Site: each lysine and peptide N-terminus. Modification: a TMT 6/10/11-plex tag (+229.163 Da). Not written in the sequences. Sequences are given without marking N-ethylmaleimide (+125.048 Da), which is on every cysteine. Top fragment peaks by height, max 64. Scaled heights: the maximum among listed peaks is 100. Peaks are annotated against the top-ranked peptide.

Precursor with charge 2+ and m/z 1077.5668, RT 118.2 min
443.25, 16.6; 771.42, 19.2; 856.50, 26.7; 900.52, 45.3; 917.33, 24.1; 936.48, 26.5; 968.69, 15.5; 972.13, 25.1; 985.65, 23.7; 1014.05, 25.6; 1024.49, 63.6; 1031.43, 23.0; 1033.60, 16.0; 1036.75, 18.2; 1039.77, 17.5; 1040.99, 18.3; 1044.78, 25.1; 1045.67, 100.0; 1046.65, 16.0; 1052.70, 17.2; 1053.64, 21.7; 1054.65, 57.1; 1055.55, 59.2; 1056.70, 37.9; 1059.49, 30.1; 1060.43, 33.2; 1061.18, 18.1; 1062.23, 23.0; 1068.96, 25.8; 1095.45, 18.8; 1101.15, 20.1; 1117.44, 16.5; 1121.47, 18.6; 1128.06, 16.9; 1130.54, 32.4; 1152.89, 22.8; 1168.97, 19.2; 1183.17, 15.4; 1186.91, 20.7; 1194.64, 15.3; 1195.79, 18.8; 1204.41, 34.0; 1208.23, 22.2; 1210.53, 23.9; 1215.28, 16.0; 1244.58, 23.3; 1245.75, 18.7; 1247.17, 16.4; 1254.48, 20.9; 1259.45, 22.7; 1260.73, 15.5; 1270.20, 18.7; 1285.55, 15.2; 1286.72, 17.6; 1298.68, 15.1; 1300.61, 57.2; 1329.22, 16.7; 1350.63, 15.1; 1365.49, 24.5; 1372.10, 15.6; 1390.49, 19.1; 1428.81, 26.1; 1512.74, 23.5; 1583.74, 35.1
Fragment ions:
1024.49	y7
1512.74	y11
1583.74	y12
856.50	y13^2
443.25	b2
771.42	b5
900.52	b6
1031.43	b7
1130.54	b8
1259.45	b9
Assignment: NVQAEEMVEFS[+27.9949]SGLK
Confidence: possible
Runners-up: NVQAEEMVEFSS[+27.9949]GLK (possible)
Too few site-determining ions to place the modification firmly.
Organism: Mus musculus; Neutral mass: 2153.119 Da

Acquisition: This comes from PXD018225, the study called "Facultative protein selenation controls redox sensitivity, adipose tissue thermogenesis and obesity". Organism of origin: Mus musculus. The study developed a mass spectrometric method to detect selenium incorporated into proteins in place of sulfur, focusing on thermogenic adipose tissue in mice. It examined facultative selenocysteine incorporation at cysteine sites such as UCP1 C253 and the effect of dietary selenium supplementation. Protease: trypsin. Which instrument and fragmentation? LTQ Orbitrap Velos and CID. MS2 resolution: low (0.5 m/z tolerance).